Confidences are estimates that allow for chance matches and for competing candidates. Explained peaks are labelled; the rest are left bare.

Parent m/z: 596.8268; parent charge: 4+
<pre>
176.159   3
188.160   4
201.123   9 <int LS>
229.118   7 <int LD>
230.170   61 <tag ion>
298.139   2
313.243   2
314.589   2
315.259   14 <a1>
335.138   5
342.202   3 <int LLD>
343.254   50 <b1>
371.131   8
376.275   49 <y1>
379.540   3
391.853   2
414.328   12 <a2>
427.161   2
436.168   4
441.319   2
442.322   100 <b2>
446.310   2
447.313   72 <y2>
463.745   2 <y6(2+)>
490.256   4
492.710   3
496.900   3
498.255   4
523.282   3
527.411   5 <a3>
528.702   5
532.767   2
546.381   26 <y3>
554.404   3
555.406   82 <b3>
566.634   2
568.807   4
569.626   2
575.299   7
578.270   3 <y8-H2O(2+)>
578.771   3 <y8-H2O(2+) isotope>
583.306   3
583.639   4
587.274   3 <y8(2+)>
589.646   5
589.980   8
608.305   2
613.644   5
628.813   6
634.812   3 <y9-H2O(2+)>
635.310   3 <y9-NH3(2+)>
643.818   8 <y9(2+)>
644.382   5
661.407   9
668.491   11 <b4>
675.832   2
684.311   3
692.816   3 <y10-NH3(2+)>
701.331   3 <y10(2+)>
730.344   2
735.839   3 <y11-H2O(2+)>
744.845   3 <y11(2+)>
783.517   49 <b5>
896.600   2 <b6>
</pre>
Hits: {"[+229.1629]-LVLLDLSDISC[+57.0215]VQDVAK[+229.1629] with a calcium ion in place of two protons (+37.947 Da) (unlocalised)": "high, 90%"}

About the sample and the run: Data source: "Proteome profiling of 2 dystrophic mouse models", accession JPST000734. The sample material stems from Mus musculus. Conditions of this sample: strain: C57BL/6 background; material: tibialis anterior muscle; health: mixed: healthy and Duchenne muscular dystrophy models; time: 16 weeks of age; multiplexed genotypes: wild type, mdx, mdx52 (3 mice each); fraction: IEF fraction 11. Digestion: trypsin. Which instrument and fragmentation? Q Exactive and HCD.